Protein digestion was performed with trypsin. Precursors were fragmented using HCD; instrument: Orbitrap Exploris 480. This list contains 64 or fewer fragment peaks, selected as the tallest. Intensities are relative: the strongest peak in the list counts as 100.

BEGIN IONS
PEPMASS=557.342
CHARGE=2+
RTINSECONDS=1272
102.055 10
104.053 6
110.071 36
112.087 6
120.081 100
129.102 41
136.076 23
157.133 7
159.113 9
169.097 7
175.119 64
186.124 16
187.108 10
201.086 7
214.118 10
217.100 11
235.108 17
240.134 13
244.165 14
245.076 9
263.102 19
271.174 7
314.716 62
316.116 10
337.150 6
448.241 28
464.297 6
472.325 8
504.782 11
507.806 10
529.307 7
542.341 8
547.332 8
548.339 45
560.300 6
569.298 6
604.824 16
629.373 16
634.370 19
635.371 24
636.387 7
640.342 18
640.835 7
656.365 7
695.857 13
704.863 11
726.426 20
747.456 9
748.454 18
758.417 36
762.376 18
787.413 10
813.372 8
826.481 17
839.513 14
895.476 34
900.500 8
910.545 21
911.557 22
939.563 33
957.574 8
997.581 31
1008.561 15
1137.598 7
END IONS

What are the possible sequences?
1. VSAIDRAILR: 0.99

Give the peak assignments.
112.087 = R-NH3 immonium, 159.113 = a2, 169.097 = b2-H2O, 175.119 = y1, 187.108 = b2, 240.134 = b3-H2O, 271.174 = y2-NH3, 314.716 = y5++, 472.325 = y4, 507.806 = y9++, 548.339 = precursor-H2O++, 726.426 = y6-NH3, 826.481 = b8, 839.513 = y7-NH3, 910.545 = y8-NH3, 911.557 = y8-NH3 M+1, 939.563 = b9, 997.581 = y9-NH3
Likely co-fragmented peptide: FDEAAELHEQQVVR (3+), giving 263.102 = b2, 629.373 = y5, 758.417 = y6, 895.476 = y7, 1008.561 = y8, 1137.598 = y9